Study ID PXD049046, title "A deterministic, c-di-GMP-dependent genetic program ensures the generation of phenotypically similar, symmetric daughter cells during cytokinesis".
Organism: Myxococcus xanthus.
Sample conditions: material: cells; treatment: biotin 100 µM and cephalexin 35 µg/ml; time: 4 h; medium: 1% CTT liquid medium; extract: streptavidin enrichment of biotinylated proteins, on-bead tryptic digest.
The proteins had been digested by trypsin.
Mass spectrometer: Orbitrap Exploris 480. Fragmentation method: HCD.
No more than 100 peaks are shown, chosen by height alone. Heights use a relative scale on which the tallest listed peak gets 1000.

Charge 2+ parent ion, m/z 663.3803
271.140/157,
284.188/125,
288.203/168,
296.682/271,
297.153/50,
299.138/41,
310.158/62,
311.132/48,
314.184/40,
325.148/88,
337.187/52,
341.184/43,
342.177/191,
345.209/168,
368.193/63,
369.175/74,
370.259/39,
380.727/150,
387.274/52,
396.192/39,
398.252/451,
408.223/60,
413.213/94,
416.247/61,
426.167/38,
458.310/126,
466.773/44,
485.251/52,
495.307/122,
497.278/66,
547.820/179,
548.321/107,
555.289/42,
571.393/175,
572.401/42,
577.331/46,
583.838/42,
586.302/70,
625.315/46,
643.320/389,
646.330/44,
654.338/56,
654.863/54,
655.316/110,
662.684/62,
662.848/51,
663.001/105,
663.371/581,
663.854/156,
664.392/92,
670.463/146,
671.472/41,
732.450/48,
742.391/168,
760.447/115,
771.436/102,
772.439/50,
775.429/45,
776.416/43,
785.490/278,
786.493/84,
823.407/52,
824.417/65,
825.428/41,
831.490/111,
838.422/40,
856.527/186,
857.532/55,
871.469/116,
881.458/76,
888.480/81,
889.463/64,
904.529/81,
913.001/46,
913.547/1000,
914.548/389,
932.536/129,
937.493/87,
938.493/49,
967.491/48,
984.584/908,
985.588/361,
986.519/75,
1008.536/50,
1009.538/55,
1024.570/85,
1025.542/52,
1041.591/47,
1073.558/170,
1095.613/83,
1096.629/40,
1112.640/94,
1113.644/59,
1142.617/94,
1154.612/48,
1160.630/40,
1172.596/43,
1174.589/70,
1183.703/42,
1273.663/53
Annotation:
y9	913.547
y10	984.584
y9 13C	914.548
y10 13C	985.588
y7	785.490
b4	342.177
y8	856.527
y11-H2O 2+	547.820
y5	571.393
y2	288.203
internal-AAQ	271.140
y6	670.463
y4	458.310
y11-H2O 2+ 13C	548.321
y11	1112.640
b5	413.213
b4-NH3	325.148
y7 13C	786.493
y11-NH3	1095.613
y11 13C	1113.644
y8 13C	857.532
p-NH3 2+	654.863
y3	387.274
y5 13C	572.401
y6 13C	671.472
a4	314.184
b5-NH3	396.192
Putative IDs:
1. AAAQAGADVIAVIR (secure)
Modifications: none; Molecular formula: C57H100N18O18; Calculated monoisotopic mass: 1324.7463 Da; Explained intensity: 44%; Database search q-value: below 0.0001; Residues the ladder does not order: I13-R14